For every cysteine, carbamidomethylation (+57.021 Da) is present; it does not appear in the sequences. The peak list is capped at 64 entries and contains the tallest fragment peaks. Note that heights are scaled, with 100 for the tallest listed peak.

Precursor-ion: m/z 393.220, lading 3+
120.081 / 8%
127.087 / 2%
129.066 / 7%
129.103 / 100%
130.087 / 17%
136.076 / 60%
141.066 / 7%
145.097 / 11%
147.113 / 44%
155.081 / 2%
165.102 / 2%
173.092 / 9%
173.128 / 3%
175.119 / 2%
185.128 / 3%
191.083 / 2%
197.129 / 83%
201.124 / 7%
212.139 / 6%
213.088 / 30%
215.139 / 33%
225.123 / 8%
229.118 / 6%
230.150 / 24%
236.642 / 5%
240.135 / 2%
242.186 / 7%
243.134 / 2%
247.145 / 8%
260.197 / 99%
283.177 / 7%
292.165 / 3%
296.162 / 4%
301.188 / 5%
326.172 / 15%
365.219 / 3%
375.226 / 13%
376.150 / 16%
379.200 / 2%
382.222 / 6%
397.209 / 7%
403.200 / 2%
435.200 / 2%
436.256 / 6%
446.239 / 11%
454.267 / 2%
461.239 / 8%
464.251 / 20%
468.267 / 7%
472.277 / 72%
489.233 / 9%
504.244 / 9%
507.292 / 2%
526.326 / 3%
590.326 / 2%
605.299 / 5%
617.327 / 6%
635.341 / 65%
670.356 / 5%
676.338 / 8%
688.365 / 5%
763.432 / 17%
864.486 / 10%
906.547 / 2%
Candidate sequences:
1. ELATKYPDIK	almost certain
Formula: C54H88N12O17 | Calculated mass: 1176.6390 Da | Backbone bonds with an ion: 8 of 9 | Protein match: Isocitrate dehydrogenase [NAD] subunit, mitochondrial (LOC113493780, A0A7E5VHB9) | Location: 244-253 | Protein's organism: Trichoplusia ni
Labelled peaks: y1-H2O 129.103, y1-NH3 130.087, imm Y 136.076, internal AT-CO 145.097, y1 147.113, internal AT-H2O 155.081, internal AT 173.092, internal LA 185.128, internal DI-CO 201.124, internal TK-H2O 212.139, internal PD 213.088, a2 215.139, b2-H2O 225.123, internal DI 229.118, internal TK 230.150, y4(2+) 236.642, y2-H2O 242.186, b2 243.134, y2 260.197, internal ATK-H2O 283.177, internal KY 292.165, b3-H2O 296.162, internal ATK 301.188, internal PDI 326.172, y3 375.226, internal YPD 376.150, y6(2+) 382.222, b4-H2O 397.209, y4-H2O 454.267, internal ATKY 464.251, y8(2+) 468.267, y4 472.277, internal YPDI 489.233, internal KYPD 504.244, y5-H2O 617.327, y5 635.341, b6-H2O 688.365, y6 763.432, y7 864.486

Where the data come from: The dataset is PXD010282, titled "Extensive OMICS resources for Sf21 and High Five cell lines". The study covers Spodoptera frugiperda and Trichoplusia ni. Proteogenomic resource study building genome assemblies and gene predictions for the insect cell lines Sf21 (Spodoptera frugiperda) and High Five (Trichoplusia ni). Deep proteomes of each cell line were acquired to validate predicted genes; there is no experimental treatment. The sample: strain: High Five; material: cells; extract: tryptic peptides, high pH reversed-phase prefractionated; method: MaxQuant Andromeda peak list, HCD FTMS. Digestion of the proteins employed trypsin. Multiply charged fragments may be listed at their singly charged m/z, since the data were charge-deconvoluted.